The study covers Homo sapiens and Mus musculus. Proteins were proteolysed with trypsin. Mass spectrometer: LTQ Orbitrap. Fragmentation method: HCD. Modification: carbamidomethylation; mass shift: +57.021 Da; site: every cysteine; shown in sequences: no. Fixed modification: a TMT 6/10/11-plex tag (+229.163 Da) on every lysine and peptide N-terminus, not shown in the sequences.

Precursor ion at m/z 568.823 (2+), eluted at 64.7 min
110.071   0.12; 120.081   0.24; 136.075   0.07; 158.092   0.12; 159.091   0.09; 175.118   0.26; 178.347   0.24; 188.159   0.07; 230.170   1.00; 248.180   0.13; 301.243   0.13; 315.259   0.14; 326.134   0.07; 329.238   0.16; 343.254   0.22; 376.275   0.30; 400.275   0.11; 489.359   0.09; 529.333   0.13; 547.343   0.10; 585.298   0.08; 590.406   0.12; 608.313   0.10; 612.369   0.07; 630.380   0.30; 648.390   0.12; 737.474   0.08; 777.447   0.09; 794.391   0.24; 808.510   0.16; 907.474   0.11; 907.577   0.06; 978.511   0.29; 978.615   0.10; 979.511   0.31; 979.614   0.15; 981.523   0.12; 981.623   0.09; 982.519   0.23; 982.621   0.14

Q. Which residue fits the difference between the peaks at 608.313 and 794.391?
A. Difference 186.078, in line with tryptophan (W) (residue mass 186.079).

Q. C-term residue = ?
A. It is arginine (R).

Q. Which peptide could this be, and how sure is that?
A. LWTFQGR
Confidence: confident, 98%

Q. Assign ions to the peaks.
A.
120.081  imm(F)
158.092  y1-NH3
159.091  imm(W)
175.118  y1
230.170  cleaved tag
315.259  a1
343.254  b1
529.333  b2
608.313  y5
612.369  b3-H2O
630.380  b3
777.447  b4
794.391  y6

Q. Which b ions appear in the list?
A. b1, b2, b3 and b4.

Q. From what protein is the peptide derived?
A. Eukaryotic translation initiation factor 3 subunit B (EIF3B, P55884, Homo sapiens), residues 683 to 689 (shared; other genes: 1).

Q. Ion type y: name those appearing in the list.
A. y1, y5 and y6.